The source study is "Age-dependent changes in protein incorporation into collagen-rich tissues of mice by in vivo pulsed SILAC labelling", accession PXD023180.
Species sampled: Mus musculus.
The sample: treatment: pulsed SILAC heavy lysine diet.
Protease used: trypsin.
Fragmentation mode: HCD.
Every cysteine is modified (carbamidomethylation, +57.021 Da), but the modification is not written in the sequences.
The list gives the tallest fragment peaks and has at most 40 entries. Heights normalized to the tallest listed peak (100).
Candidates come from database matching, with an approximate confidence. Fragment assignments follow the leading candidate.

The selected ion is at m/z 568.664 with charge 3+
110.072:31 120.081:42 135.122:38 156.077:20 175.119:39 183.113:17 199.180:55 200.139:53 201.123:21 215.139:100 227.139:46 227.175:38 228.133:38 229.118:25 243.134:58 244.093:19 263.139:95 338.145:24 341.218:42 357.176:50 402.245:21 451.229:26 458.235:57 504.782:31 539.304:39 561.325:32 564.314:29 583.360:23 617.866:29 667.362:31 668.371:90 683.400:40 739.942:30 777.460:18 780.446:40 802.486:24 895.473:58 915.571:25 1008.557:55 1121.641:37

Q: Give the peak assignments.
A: y3 (402.25) | y4 (539.30) | y5 (667.36) | y6 (780.45) | y7 (895.47) | y8 (1008.56) | y8 2+ (504.78) | y9 (1121.64) | y9 2+ (561.33) | y10 2+ (617.87) | b2 (243.13) | b3 (357.18) | a2 (215.14) | NLL internal (341.22) | H immonium (110.07)

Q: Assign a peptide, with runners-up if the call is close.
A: LENLLLLDLQHNRL (firm)

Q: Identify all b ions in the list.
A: b2 and b3.

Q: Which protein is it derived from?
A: Prolargin (Prelp, Q9JK53), residues 190 to 203.

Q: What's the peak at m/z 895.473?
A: That peak, m/z 895.473, is y7: the last 7 residues (DLQHNRL), charge 1+.

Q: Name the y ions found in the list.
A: y3, y4, y5, y6, y7, y8, y9 and y10.